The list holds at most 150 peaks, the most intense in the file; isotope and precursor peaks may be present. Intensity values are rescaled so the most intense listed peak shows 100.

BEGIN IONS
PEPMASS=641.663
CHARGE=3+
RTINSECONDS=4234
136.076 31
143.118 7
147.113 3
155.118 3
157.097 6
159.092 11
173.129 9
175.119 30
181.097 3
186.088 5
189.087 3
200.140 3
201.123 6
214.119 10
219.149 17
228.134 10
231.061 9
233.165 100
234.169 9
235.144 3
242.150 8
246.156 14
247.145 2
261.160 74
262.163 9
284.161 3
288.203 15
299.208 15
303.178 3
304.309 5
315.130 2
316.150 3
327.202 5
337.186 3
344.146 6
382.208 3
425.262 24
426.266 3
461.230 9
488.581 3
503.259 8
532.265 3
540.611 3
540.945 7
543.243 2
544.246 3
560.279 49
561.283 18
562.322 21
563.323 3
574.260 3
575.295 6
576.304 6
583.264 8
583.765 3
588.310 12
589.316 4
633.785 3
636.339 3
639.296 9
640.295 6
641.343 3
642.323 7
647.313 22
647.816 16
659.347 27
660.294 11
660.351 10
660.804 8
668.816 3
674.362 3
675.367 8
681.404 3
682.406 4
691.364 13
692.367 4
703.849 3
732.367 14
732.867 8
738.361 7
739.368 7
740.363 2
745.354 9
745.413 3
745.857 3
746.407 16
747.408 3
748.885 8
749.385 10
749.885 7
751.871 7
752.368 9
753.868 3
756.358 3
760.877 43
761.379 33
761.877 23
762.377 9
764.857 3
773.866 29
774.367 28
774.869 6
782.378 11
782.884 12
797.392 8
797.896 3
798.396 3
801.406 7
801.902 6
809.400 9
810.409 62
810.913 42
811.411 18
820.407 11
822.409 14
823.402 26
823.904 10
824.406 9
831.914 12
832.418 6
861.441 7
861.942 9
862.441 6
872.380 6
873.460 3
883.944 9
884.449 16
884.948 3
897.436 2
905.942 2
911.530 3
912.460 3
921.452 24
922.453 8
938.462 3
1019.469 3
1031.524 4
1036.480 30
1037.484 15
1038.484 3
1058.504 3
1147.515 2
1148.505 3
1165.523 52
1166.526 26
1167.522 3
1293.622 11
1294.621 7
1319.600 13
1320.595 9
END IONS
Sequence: not identified

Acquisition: The biological source of the sample is Homo sapiens. UV crosslinking (600 mJ/cm2), lysis, biotinylated 90-mer DNA probe capture of target RNA on streptavidin beads, tryptic digestion; nanoLC C18 120 min gradient on Q Exactive HF, top-20 DDA; Proteome Discoverer 2.2. Sample conditions: strain: SH-SY5Y; material: cells; genotype: stably expressing Tau minigene; treatment: Tau minigene pre-mRNA probe pull-down; extract: RNA antisense purification after UV crosslinking. Peptides were produced with trypsin as the protease. For these measurements the instrument was Q Exactive HF and fragmentation was done by HCD.